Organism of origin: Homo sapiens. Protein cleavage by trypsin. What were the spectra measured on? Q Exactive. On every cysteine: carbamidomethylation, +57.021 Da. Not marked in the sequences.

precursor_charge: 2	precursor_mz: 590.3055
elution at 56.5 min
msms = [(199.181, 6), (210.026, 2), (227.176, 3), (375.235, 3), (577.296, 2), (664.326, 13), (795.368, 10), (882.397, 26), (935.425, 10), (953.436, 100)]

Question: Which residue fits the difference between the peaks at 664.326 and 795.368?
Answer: The gap comes to 131.042. The residue that fits is methionine (M), residue mass 131.040.

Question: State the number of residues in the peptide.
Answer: Length: 11 residues.

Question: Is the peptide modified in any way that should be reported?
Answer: None to report.

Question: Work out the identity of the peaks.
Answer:
375.235	y3 +SLR
577.296	y5 +SD
664.326	y6 +S
795.368	y7 +M
882.397	y8 +S
953.436	y9 +A
227.176	b2 +LI
935.425	y9-H2O
199.181	a2

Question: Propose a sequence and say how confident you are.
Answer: LIASMSSDSLR, firm

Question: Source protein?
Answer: Coagulation factor XIII A chain (F13A1, P00488), residues 706 to 716.

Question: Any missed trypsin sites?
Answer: No site was missed.

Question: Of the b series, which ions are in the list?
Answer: b2.

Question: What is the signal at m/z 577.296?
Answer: It is y5 at m/z 577.296: the last 5 residues (SDSLR), charge 1+.